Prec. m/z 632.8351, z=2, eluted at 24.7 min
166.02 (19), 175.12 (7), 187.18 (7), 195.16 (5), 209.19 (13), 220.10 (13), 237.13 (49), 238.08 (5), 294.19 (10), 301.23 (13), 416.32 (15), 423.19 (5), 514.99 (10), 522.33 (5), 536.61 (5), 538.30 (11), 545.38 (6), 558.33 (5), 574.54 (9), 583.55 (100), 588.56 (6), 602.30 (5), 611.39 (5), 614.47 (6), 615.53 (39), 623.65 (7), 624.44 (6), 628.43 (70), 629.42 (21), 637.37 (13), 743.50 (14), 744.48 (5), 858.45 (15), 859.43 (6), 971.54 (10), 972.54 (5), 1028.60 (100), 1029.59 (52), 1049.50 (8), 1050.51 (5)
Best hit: VHGLDDPDKIR
Assignment confidence: 0.99
Formula: C54H89N17O18 | Theoretical neutral mass: 1263.6571 Da | Precursor mass error: -1.2 ppm | Share of listed intensity explained: 77% | Bond coverage: 8 of 10 | Stretches of unproven order: P7-D8, K9-I10
Explained peaks:
166.02 19 unknown
175.12 7 y1
187.18 7 unknown
195.16 5 unknown
209.19 13 a2
220.10 13 b2-NH3
237.13 49 b2
238.08 5 unknown
294.19 10 b3
301.23 13 unknown
416.32 15 y3
423.19 5 unknown
514.99 10 y9++
522.33 5 b5
536.61 5 unknown
538.30 11 unknown
545.38 6 unknown
558.33 5 unknown
574.54 9 y10-H2O++
583.55 100 y10++
588.56 6 unknown
602.30 5 unknown
611.39 5 y5-NH3
614.47 6 unknown
615.53 39 unknown
623.65 7 unknown
624.44 6 unknown
628.43 70 y5
629.42 21 y5 isotope
637.37 13 b6
743.50 14 y6
744.48 5 y6 isotope
858.45 15 y7
859.43 6 y7 isotope
971.54 10 y8
972.54 5 y8 isotope
1028.60 100 y9
1029.59 52 y9 isotope
1049.50 8 unknown
1050.51 5 unknown

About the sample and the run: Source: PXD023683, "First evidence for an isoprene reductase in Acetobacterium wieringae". The sample: organism: enrichment culture (Acetobacterium wieringae and Comamonas sp.); material: cells; medium: H2/bicarbonate minimal medium; treatment: no isoprene; time: 10 days. Digested with trypsin. Instrument = Orbitrap Fusion Lumos; fragmentation = HCD. Expect fragment mass errors of up to 0.5 m/z.